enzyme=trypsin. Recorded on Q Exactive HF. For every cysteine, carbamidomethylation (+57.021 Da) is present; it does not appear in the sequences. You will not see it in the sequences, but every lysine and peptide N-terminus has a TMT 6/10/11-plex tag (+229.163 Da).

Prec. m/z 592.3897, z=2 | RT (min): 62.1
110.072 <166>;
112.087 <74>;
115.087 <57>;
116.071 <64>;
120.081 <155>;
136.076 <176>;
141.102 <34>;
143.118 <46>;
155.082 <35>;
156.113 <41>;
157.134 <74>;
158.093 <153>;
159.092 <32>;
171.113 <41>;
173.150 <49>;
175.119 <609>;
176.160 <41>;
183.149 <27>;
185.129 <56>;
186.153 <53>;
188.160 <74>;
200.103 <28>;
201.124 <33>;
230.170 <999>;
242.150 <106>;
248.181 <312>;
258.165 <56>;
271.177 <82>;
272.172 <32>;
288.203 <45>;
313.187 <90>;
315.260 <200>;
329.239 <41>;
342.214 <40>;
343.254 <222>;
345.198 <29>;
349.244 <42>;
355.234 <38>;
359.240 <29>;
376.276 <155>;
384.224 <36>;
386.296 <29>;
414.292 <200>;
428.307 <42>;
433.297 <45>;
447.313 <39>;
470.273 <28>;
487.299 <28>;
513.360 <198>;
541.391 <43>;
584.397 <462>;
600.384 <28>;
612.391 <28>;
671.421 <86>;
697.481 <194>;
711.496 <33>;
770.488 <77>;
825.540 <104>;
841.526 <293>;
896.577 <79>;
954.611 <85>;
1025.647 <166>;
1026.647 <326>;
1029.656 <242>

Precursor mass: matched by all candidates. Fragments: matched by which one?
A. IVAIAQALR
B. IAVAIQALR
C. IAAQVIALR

B, sequence IAVAIQALR. Tally of matched b and y ions: 11 for A, 15 for B and 9 for C.

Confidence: very strong, 99%
Assignments: 230.170 is tag ion, 175.119 is y1, 584.397 is b4, 841.526 is y8, 343.254 is b1, 414.292 is b2, 315.260 is a1, 513.360 is b3, 697.481 is b5, 158.093 is y1-NH3, 242.150 is internal IQ, 825.540 is b6, 313.187 is internal AIQ, 671.421 is y6, 271.177 is y2-NH3, 896.577 is b7, 770.488 is y7, 112.087 is R-NH3 immonium, 157.134 is internal AI-CO, 185.129 is internal AI, 143.118 is internal AV-CO, 288.203 is y2, 171.113 is internal AV, 342.214 is y3-NH3, 355.234 is internal AVAI, 384.224 is internal AIQA, 386.296 is a2, 359.240 is y3, 600.384 is y5, 200.103 is internal QA, 470.273 is y4-NH3, 487.299 is y4